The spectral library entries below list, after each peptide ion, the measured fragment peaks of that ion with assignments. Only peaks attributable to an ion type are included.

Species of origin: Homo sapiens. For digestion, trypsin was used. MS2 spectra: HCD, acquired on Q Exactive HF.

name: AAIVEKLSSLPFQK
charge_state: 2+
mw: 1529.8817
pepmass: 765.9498
Mz: 519.294 | ab: 100 | annotation: y4 / Mz: 256.166 | ab: 75 | annotation: b3 / Mz: 129.103 | ab: 56 | annotation: y1-H2O / Mz: 919.528 | ab: 44 | annotation: y8 / Mz: 806.443 | ab: 42 | annotation: y7 / Mz: 1176.665 | ab: 34 | annotation: y10 / Mz: 258.145 | ab: 29 | annotation: y2-NH3 / Mz: 1047.625 | ab: 29 | annotation: y9
Mz: 355.235 | ab: 22 | annotation: b4 / Mz: 373.188 | ab: 21 | annotation: internal PFQ / Mz: 1275.732 | ab: 19 | annotation: y11 / Mz: 725.456 | ab: 18 | annotation: b7 / Mz: 275.172 | ab: 17 | annotation: y2 / Mz: 257.163 | ab: 17 | annotation: y2-H2O / Mz: 1012.609 | ab: 16 | annotation: b10 / Mz: 484.274 | ab: 14 | annotation: b5
Mz: 719.411 | ab: 14 | annotation: y6 / Mz: 147.114 | ab: 14 | annotation: y1 / Mz: 211.144 | ab: 13 | annotation: internal LP / Mz: 120.081 | ab: 12 | annotation: immonium F / Mz: 757.447 | ab: 12 | annotation: parent-NH3++ / Mz: 638.372 | ab: 12 | annotation: y11++ / Mz: 694.912 | ab: 11 | annotation: y12++ / Mz: 130.087 | ab: 11 | annotation: y1-NH3
Mz: 422.243 | ab: 10 | annotation: y3 / Mz: 245.130 | ab: 9 | annotation: internal PF / Mz: 632.376 | ab: 9 | annotation: y5 / Mz: 327.241 | ab: 8 | annotation: a4 / Mz: 1030.583 | ab: 8 | annotation: y9-NH3 / Mz: 143.082 | ab: 8 | annotation: b2 / Mz: 524.315 | ab: 8 | annotation: y9++ / Mz: 385.207 | ab: 8 | annotation: internal SSLP
Mz: 229.119 | ab: 7 | annotation: internal VE / Mz: 994.602 | ab: 7 | annotation: b10-H2O / Mz: 502.270 | ab: 7 | annotation: y4-NH3 / Mz: 707.449 | ab: 7 | annotation: b7-H2O / Mz: 812.487 | ab: 7 | annotation: b8 / Mz: 185.166 | ab: 7 | annotation: internal IV-CO / Mz: 213.160 | ab: 7 | annotation: internal IV / Mz: 612.372 | ab: 6 | annotation: b6
Mz: 899.515 | ab: 5 | annotation: b9 / Mz: 217.134 | ab: 5 | annotation: internal PF-CO / Mz: 357.214 | ab: 5 | annotation: internal VEK / Mz: 501.286 | ab: 5 | annotation: y4-H2O / Mz: 115.087 | ab: 5 | annotation: a2
//
Chance of being right: 0.99

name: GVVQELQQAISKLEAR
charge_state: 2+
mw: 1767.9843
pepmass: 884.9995
Mz: 1143.651 | ab: 100 | annotation: y10 / Mz: 1015.592 | ab: 79 | annotation: y9 / Mz: 887.532 | ab: 68 | annotation: y8 / Mz: 1256.736 | ab: 66 | annotation: y11 / Mz: 703.410 | ab: 64 | annotation: y6 / Mz: 1385.777 | ab: 53 | annotation: y12 / Mz: 816.497 | ab: 41 | annotation: y7 / Mz: 246.157 | ab: 40 | annotation: y2
Mz: 228.135 | ab: 37 | annotation: internal VQ / Mz: 1513.839 | ab: 30 | annotation: y13 / Mz: 806.955 | ab: 29 | annotation: y14++ / Mz: 757.423 | ab: 28 | annotation: y13++ / Mz: 513.267 | ab: 28 | annotation: b5 / Mz: 375.199 | ab: 23 | annotation: y3 / Mz: 256.166 | ab: 23 | annotation: b3 / Mz: 1126.625 | ab: 21 | annotation: y10-NH3
Mz: 488.283 | ab: 21 | annotation: y4 / Mz: 129.103 | ab: 21 | annotation: a2 / Mz: 626.352 | ab: 20 | annotation: b6 / Mz: 876.485 | ab: 20 | annotation: parent-NH3++ / Mz: 357.177 | ab: 20 | annotation: internal VQE / Mz: 175.119 | ab: 19 | annotation: y1 / Mz: 748.911 | ab: 18 | annotation: y13-NH3++ / Mz: 157.098 | ab: 18 | annotation: b2
Mz: 258.109 | ab: 18 | annotation: internal QE / Mz: 371.191 | ab: 15 | annotation: internal QEL / Mz: 616.381 | ab: 14 | annotation: y5 / Mz: 998.573 | ab: 13 | annotation: y9-NH3 / Mz: 628.869 | ab: 13 | annotation: y11++ / Mz: 748.417 | ab: 13 | annotation: y13-H2O++ / Mz: 953.507 | ab: 10 | annotation: b9 / Mz: 1368.775 | ab: 10 | annotation: y12-H2O M+1
Mz: 1496.822 | ab: 10 | annotation: y13-NH3 / Mz: 693.395 | ab: 10 | annotation: y12++ / Mz: 384.223 | ab: 9 | annotation: b4 / Mz: 754.414 | ab: 7 | annotation: b7 / Mz: 495.258 | ab: 7 | annotation: b5-H2O / Mz: 798.448 | ab: 7 | annotation: y14-NH3++ / Mz: 496.246 | ab: 7 | annotation: b5-NH3 / Mz: 875.995 | ab: 6 | annotation: parent-H2O++
Mz: 1125.646 | ab: 6 | annotation: y10-H2O / Mz: 1523.858 | ab: 6 | annotation: b14 / Mz: 1367.760 | ab: 6 | annotation: y12-H2O / Mz: 1239.708 | ab: 6 | annotation: y11-NH3 / Mz: 1066.586 | ab: 6 | annotation: b10 / Mz: 242.151 | ab: 5 | annotation: internal LQ / Mz: 499.255 | ab: 5 | annotation: internal QELQ / Mz: 997.582 | ab: 5 | annotation: y9-H2O
//
Chance of being right: 0.99

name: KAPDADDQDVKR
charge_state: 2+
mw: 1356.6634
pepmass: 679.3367
Mz: 579.774 | ab: 100 | annotation: y10++ / Mz: 1158.544 | ab: 38 | annotation: y10 / Mz: 615.297 | ab: 25 | annotation: y11++ / Mz: 175.120 | ab: 25 | annotation: y1 / Mz: 946.464 | ab: 17 | annotation: y8 / Mz: 1061.483 | ab: 12 | annotation: y9 / Mz: 1229.578 | ab: 11 | annotation: y11 / Mz: 200.140 | ab: 11 | annotation: b2
Mz: 760.397 | ab: 10 | annotation: y6 / Mz: 645.369 | ab: 10 | annotation: y5 / Mz: 670.332 | ab: 9 | annotation: parent-H2O++ / Mz: 402.283 | ab: 9 | annotation: y3 / Mz: 473.735 | ab: 9 | annotation: y8++ / Mz: 875.426 | ab: 8 | annotation: y7 / Mz: 284.125 | ab: 6 | annotation: internal APD / Mz: 385.261 | ab: 4 | annotation: y3-NH3
//
Chance of being right: 0.99